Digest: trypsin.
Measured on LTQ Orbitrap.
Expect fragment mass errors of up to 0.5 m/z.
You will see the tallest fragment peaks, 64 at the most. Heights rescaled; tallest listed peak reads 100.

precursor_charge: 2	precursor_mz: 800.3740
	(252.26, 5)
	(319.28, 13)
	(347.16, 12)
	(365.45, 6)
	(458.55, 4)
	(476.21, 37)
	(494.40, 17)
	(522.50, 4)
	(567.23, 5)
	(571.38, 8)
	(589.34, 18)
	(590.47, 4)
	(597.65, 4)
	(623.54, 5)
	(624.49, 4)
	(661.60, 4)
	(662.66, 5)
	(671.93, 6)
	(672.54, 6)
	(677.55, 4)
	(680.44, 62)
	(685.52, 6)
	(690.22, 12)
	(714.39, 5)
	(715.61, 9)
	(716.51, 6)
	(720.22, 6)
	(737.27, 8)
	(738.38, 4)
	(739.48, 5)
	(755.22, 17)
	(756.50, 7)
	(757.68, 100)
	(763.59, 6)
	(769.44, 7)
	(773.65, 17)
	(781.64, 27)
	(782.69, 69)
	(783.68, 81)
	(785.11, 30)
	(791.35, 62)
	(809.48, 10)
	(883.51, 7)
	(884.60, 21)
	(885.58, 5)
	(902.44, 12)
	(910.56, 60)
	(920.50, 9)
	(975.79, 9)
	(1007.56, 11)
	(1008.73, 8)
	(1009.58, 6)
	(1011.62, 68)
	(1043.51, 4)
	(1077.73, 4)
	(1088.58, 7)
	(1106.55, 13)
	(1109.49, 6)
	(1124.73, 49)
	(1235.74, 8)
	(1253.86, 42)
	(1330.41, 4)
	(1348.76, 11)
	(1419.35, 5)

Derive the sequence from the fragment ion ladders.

The precursor at m/z 800.3740 with charge 2+ has a neutral mass of 1598.733 Da.

y ladder from the C-terminus, baseline water + proton = 19.018:
y? 252.26: +233.24 = an unresolved gap
y? 365.45: +113.19 = L/I
y? 494.40: +128.95 = E
y? 623.54: +129.14 = E
y? 680.44: +56.90 = G
y? 809.48: +129.04 = E
y? 910.56: +101.08 = T
y? 1011.62: +101.06 = T
y? 1124.73: +113.11 = L/I
y? 1253.86: +129.13 = E
Gap from the last y ion to MH+: 345.88 = a gap that fits C(+57.02) + W (order open)

b ions, from the N-terminus, starting at a proton (1.007):
b2 347.16: +346.15 = a gap that fits C(+57.02) + W (order open)
b3 476.21: +129.05 = E
b4 589.34: +113.13 = L/I
b5 690.22: +100.88 = T
b7 920.50: +230.28 = a gap that fits D + D, or E + T, or M + V (order open)
b? 1106.55: +186.05 = a gap that fits W, or A + D, or E + G, or S + V (order open)
b? 1348.76: +242.21 = a gap that fits E + L/I, or K/Q + N (order open)
Delta (MH+ - H2O - last b): 232.97 = an unresolved gap

Reading, N- to C-terminus: <346.15>ELTTEGEEL<233.24> (unresolved stretches are given as masses). Leu and Ile weigh the same, so both are written L.

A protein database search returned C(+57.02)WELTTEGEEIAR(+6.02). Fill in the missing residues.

Gap 346.15 -> C(+57.02)W (346.110)
Gap 233.24 -> AR(+6.02) (233.158)
Its calculated mass is 1598.734 Da, and the precursor gives 1598.733.

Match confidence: 0.99
Peaks accounted for: 252.26 y_2, 319.28 a_2, 347.16 b_2, 365.45 y_3, 476.21 b_3, 494.40 y_4, 571.38 b_4-18, 589.34 b_4, 590.47 b_4 iso1, 623.54 y_5, 680.44 y_6, 690.22 b_5, 809.48 y_7, 902.44 b_7-18, 910.56 y_8, 920.50 b_7, 1011.62 y_9, 1088.58 b_9-18, 1106.55 b_9, 1124.73 y_10, 1235.74 y_11-18, 1253.86 y_11, 1348.76 b_11